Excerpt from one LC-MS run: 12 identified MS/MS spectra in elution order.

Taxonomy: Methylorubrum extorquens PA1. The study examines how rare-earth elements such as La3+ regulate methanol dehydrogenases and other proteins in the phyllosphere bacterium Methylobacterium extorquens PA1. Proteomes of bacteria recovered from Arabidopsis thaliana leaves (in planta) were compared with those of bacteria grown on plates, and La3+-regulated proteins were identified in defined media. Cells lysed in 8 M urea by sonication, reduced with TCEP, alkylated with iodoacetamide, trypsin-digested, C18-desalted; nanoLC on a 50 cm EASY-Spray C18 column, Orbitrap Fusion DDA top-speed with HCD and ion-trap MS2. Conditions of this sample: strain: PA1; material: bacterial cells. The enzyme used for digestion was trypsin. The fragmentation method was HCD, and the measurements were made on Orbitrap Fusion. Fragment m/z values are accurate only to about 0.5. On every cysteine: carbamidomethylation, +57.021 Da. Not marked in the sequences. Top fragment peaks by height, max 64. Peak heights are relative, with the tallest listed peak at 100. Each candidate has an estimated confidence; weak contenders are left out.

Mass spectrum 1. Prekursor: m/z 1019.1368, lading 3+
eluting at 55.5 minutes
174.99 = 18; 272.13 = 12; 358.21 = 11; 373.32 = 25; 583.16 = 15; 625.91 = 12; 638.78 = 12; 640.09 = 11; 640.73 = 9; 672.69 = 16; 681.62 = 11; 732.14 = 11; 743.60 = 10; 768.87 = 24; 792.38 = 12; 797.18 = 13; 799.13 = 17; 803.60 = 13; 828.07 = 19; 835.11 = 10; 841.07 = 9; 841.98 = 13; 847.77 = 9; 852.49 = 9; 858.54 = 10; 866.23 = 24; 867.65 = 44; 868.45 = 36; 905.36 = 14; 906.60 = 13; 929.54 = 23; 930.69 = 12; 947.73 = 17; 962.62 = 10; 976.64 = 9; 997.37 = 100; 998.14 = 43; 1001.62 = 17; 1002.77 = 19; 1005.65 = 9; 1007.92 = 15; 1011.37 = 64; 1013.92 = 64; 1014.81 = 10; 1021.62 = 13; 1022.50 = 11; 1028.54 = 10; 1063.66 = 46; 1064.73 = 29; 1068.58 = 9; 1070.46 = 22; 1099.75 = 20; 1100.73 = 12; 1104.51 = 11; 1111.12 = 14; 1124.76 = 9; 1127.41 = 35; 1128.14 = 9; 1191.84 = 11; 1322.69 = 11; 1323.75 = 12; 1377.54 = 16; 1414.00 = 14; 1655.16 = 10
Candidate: FRGEMTILDGRGGGGGGDFAGEDEGGGQISR (prob. 90%)
Marked peaks: y22++ = 997.37, b9 = 1063.66, b18++ = 867.65, b23++ = 1127.41, b9 iso1 = 1064.73, y1 = 174.99, y24++ = 1111.12, y8 = 803.60, b11++ = 638.78, y3-NH3 = 358.21, b24++ = 1191.84, y13 = 1322.69, y11 = 1104.51, b18-H2O++ = 858.54, b20++ = 976.64

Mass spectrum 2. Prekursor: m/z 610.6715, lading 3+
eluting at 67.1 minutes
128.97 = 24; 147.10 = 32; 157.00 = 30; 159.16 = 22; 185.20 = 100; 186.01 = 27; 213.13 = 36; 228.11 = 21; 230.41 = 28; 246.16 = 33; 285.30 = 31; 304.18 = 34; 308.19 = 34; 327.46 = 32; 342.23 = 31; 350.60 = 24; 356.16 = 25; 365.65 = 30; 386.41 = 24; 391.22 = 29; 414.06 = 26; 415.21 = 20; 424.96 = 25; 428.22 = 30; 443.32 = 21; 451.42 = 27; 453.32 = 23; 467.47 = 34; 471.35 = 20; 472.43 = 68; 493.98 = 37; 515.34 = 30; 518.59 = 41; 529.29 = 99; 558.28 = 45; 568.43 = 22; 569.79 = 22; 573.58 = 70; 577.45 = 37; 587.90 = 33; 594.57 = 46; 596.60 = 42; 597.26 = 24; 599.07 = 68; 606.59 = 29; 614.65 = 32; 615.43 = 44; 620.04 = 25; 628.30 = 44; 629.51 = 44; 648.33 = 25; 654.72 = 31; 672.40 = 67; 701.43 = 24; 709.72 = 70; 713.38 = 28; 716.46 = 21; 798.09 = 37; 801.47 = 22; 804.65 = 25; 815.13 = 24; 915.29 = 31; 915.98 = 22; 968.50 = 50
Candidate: LVTEGNIVSTDQTILAR (prob. 90%)
Marked peaks: a2 = 185.20, y5 = 573.58, y4 = 472.43, b2 = 213.13, y2 = 246.16, b8++ = 414.06, y6 = 701.43, b6-NH3 = 597.26, y2-H2O = 228.11, b4 = 443.32

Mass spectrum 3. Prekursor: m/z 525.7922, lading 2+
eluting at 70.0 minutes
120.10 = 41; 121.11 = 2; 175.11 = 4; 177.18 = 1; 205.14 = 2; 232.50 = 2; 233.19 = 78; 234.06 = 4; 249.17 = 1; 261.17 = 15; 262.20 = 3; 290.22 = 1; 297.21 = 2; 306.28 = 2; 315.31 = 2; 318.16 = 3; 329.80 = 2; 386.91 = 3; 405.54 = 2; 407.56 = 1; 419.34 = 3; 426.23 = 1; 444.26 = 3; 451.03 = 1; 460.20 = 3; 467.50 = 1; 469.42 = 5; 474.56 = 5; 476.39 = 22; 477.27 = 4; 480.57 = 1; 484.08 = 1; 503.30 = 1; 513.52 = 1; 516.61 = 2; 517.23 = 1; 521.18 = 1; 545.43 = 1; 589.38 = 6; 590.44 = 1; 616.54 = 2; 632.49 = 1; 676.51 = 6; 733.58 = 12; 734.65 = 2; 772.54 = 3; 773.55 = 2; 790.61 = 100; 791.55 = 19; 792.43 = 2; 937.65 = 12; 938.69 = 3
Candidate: LFGGSLGLMR (prob. 99%)
Marked peaks: y8 = 790.61, a2 = 233.19, Imm-F = 120.10, y4 = 476.39, y8 iso1 = 791.55, b2 = 261.17, y7 = 733.58, y9 = 937.65, y6 = 676.51, y5 = 589.38, y9++ = 469.42, y1 = 175.11, y4 iso1 = 477.27, b3 = 318.16, y9 iso1 = 938.69, y8-H2O = 772.54, y3 = 419.34, b5-H2O = 444.26, y2 = 306.28, y7 iso1 = 734.65, y5 iso1 = 590.44

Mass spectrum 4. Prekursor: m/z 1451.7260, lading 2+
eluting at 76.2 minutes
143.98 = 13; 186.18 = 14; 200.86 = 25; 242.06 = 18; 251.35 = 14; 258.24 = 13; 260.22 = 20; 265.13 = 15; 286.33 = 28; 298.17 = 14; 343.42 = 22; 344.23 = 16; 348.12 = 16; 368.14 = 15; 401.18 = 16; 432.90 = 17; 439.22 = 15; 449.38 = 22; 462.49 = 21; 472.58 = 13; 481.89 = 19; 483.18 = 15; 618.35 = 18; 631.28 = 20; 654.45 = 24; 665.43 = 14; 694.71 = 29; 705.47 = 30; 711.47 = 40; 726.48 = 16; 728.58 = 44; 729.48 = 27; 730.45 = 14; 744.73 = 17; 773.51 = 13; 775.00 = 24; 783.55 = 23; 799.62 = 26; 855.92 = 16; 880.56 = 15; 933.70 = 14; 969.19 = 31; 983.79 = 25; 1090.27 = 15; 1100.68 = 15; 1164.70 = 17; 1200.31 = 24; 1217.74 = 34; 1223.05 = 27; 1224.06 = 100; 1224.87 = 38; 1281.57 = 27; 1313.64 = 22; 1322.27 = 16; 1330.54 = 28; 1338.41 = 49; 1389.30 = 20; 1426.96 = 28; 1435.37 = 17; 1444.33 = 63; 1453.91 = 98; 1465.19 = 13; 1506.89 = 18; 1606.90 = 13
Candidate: TQLDGNVAALNAETGETVWKVENSDIK (prob. 90%)
Marked peaks: b7 = 728.58, b7-NH3 = 711.47, y10 = 1217.74, y6 = 705.47, b7 iso1 = 729.48, b8 = 799.62, b10 = 983.79, b3 = 343.42, y4 = 462.49, y9-H2O = 1100.68

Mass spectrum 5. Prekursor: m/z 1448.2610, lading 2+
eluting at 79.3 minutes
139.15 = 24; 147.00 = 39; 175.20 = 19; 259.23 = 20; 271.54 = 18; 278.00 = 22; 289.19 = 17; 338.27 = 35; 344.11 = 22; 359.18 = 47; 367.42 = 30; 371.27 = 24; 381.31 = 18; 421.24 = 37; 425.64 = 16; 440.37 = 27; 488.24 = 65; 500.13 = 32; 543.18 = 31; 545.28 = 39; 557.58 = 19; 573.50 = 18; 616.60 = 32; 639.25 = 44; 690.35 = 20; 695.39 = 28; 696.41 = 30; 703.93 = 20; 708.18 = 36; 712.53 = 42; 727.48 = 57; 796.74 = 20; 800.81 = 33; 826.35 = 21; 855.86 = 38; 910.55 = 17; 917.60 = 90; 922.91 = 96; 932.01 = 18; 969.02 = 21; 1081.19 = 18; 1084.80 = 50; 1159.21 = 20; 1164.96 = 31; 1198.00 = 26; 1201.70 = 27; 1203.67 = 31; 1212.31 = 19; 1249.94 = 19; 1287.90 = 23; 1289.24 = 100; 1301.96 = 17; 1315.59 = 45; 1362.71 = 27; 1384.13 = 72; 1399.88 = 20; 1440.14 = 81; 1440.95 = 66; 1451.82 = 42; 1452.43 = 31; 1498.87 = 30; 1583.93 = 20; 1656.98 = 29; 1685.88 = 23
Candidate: LGLDVVVQEEEWGTGAKPEKIEEALR (prob. 90%)
Marked peaks: precursor-NH3++ = 1440.14, y4 = 488.24, y9 = 1084.80, y3 = 359.18, b7 = 696.41, y14 = 1498.87, a4 = 371.27, y1 = 175.20, b4-H2O = 381.31

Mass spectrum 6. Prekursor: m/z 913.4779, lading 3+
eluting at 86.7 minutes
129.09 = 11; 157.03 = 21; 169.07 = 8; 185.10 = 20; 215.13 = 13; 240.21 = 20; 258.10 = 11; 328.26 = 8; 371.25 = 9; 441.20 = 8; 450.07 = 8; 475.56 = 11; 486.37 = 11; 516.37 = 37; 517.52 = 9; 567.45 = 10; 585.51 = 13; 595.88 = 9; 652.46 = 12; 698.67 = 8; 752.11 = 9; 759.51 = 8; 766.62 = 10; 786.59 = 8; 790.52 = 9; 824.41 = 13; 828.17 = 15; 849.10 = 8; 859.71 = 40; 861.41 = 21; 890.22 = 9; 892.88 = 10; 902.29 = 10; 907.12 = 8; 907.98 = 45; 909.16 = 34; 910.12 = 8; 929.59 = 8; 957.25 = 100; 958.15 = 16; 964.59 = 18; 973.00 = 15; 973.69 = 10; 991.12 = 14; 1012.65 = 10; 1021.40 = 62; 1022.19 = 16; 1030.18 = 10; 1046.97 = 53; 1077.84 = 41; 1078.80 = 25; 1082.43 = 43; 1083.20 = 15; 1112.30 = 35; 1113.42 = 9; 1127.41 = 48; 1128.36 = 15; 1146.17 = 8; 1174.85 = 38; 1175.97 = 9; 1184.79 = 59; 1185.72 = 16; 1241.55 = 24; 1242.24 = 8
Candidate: ASVLDVLKSEGYIRDYAVQDLGNGR (prob. 99%)
Marked peaks: y17++ = 957.25, y18++ = 1021.40, y21++ = 1184.79, y20++ = 1127.41, y19++ = 1077.84, y5 = 516.37, b20++ = 1112.30, y22++ = 1241.55, y1-H2O = 157.03, b3-H2O = 240.21, b15++ = 824.41, y2-NH3 = 215.13, b6 = 585.51, b3 = 258.10, b5 = 486.37, b6-H2O = 567.45, b14++ = 766.62, y20+++ = 752.11, y5 iso1 = 517.52, b4 = 371.25, y9 = 929.59, y7 = 759.51, y3-H2O = 328.26, b7 = 698.67, y15++ = 849.10

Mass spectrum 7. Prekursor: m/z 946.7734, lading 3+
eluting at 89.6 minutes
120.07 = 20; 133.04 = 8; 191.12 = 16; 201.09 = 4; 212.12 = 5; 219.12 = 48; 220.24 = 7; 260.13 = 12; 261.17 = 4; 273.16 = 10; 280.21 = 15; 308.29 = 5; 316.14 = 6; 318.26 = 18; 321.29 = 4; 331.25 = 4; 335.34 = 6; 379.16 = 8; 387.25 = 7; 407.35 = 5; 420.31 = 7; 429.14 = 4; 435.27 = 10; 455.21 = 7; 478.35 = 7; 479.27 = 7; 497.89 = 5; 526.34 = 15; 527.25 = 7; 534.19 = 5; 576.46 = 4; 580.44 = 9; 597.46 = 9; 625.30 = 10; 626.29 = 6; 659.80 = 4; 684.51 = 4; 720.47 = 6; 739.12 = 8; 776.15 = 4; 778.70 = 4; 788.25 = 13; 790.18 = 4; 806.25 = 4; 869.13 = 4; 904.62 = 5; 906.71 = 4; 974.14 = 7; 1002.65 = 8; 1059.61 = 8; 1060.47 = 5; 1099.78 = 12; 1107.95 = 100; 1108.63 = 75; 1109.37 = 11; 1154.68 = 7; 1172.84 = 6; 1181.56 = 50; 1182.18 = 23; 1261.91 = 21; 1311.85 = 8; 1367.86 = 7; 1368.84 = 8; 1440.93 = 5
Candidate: FAVCFPNGCFAEAGGVSNELMTGFKK (prob. 90%)
Marked peaks: y21++ = 1107.95, b2 = 219.12, Imm-F = 120.07, b3 = 318.26, a2 = 191.12, b5 = 625.30, a5 = 597.46, y5 = 580.44, y21+++ = 739.12, y4 = 479.27, y13 = 1367.86, b4 = 478.35, y10 = 1154.68, y13++ = 684.51, b2-H2O = 201.09

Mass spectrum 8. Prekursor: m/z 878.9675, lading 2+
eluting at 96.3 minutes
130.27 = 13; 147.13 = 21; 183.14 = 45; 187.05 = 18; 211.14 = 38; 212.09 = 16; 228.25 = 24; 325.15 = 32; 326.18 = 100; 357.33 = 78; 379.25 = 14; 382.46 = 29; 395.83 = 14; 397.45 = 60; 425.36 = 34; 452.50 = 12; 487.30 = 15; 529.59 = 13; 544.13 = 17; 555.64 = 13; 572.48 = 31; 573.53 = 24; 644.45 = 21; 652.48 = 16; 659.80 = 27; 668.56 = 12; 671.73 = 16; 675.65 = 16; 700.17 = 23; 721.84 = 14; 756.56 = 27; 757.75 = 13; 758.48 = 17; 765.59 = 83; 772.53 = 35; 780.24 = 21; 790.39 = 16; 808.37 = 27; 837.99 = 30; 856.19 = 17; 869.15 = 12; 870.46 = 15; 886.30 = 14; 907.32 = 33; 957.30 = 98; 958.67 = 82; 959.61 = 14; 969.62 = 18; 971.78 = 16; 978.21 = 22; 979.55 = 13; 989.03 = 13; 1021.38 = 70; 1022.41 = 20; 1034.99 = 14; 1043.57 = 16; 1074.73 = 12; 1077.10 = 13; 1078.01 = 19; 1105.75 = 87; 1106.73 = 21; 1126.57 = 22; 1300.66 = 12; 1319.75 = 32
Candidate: GGIPIDVFWQTGEPLK (prob. 99%)
Marked peaks: y9 = 1105.75, y13++ = 765.59, y8 = 958.67, y3 = 357.33, y7 = 772.53, y11 = 1319.75, b4 = 325.15, b3 = 228.25, y9 iso1 = 1106.73, y1 = 147.13, y6 = 644.45, b7 = 652.48, y8 iso1 = 959.61, y1-NH3 = 130.27

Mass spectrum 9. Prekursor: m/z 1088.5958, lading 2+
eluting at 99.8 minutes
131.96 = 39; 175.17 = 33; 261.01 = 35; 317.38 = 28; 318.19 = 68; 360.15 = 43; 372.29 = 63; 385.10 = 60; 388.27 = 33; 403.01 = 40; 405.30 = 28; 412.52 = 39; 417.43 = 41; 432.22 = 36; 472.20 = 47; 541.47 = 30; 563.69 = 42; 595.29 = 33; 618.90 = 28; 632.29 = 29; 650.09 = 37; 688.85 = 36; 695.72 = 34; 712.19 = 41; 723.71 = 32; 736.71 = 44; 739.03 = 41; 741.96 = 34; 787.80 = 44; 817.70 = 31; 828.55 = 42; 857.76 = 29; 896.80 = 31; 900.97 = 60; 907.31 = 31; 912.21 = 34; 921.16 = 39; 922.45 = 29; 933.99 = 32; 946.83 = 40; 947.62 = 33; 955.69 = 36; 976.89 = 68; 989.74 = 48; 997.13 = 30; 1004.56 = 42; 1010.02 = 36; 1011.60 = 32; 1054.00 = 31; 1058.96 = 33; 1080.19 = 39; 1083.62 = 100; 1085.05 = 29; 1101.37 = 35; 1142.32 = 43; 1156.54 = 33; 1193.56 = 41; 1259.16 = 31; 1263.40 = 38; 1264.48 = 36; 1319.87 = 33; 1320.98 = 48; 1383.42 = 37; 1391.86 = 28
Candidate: LFGLVQGAACLATAGLASSAAVK (prob. 90%)
Marked peaks: b3 = 318.19, b2 = 261.01, y14 = 1319.87, y4 = 388.27, b9 = 857.76, y3 = 317.38

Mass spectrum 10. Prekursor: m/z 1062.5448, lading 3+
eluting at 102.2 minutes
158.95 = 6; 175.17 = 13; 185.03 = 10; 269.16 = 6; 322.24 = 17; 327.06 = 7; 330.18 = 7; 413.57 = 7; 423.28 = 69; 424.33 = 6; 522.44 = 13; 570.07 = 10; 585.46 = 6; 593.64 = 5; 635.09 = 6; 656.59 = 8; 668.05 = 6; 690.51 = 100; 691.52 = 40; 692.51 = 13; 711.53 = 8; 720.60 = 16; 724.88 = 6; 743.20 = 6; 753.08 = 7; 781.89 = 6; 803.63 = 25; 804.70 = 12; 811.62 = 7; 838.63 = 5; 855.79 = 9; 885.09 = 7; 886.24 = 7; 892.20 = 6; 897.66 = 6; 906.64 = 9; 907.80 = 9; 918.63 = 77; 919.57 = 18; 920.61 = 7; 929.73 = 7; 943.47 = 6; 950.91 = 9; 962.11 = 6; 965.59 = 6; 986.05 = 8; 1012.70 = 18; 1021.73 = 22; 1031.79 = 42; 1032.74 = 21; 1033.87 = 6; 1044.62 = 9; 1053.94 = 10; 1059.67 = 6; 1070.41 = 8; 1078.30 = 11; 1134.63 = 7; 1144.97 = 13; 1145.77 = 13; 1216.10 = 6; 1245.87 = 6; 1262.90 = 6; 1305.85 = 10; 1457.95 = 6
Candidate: LQTSAHCVLSDSGTIAEEAALLDLPAVTFR (prob. 99%)
Marked peaks: y6 = 690.51, y8 = 918.63, y3 = 423.28, y9 = 1031.79, y6 iso1 = 691.52, y7 = 803.63, b20++ = 1021.73, y9 iso1 = 1032.74, y8 iso1 = 919.57, b20-H2O++ = 1012.70, y2 = 322.24, y4 = 522.44, y1 = 175.17, y10 or y22++ = 1144.97, y7 iso1 = 804.70, b21++ = 1078.30, y17-H2O++ = 906.64, b18++ = 950.91, b19++ = 986.05, b17++ = 886.24, b22++ = 1134.63, y3 iso1 = 424.33, b14 = 1457.95, b8 = 897.66, y5 = 593.64

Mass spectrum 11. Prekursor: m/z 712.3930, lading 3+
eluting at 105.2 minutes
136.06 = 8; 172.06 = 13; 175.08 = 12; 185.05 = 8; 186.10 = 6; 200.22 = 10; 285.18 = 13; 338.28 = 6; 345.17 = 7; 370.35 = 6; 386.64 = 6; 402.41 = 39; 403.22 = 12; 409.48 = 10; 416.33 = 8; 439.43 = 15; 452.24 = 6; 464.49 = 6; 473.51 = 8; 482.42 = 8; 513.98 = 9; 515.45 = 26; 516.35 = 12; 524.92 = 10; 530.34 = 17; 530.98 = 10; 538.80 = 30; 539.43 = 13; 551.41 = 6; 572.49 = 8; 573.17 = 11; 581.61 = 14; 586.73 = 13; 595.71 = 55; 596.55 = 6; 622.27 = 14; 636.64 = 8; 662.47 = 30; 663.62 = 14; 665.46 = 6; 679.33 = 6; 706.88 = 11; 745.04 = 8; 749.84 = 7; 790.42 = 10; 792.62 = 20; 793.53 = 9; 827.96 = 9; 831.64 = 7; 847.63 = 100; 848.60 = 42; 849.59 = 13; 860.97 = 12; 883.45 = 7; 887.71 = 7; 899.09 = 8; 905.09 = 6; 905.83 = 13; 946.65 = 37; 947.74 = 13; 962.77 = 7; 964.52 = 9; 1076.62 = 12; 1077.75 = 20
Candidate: YGSDKGALIGNLVGQFLGGLR (prob. 99%)
Marked peaks: y8 = 847.63, b12++ = 595.71, y8 iso1 = 848.60, y4 = 402.41, y9 = 946.65, y6 = 662.47, b11++ = 538.80, y5 = 515.45, b8 = 792.62, y6 iso1 = 663.62, y9 iso1 = 947.74, y1 = 175.08, b11 = 1076.62, y4 iso1 = 403.22, y5 iso1 = 516.35, precursor-H2O+++ = 706.88, y7 = 790.42, b8 iso1 = 793.53, b7 = 679.33, b5 = 551.41

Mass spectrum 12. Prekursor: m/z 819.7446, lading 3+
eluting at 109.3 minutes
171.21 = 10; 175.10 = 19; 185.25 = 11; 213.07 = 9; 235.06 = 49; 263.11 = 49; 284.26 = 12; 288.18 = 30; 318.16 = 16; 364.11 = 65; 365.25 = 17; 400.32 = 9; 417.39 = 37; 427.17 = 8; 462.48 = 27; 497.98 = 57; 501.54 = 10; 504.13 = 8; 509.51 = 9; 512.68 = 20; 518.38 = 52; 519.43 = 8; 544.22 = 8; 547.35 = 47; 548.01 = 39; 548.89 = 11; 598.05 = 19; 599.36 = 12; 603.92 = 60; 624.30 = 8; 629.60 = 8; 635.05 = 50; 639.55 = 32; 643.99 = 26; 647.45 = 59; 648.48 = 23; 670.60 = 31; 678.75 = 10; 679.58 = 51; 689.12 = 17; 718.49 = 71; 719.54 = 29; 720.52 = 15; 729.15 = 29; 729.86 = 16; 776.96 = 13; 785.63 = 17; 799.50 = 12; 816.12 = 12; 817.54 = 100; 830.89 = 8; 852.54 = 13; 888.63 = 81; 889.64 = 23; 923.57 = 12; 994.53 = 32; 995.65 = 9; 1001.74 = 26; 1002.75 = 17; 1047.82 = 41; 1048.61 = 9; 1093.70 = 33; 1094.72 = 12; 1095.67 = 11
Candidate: DFTPPENADVEAAVLAVAETELR (prob. 99%)
Marked peaks: y7 = 817.54, y8 = 888.63, y6 = 718.49, b3 = 364.11, y5 = 647.45, y4 = 518.38, b13++ = 679.58, b12-H2O++ = 635.05, a2 = 235.06, b2 = 263.11, y20++ = 1047.82, y3 = 417.39, b13-H2O++ = 670.60, y2 = 288.18, b14++ = 729.15, y6 iso1 = 719.54, y9 = 1001.74, b12++ = 643.99, y8 iso1 = 889.64, y5 iso1 = 648.48, y1 = 175.10, y9 iso1 = 1002.75, b15++ = 785.63, b3 iso1 = 365.25, b11-H2O++ = 599.36, y7-H2O = 799.50, y4 iso1 = 519.43, y5-H2O = 629.60, b10++ = 544.22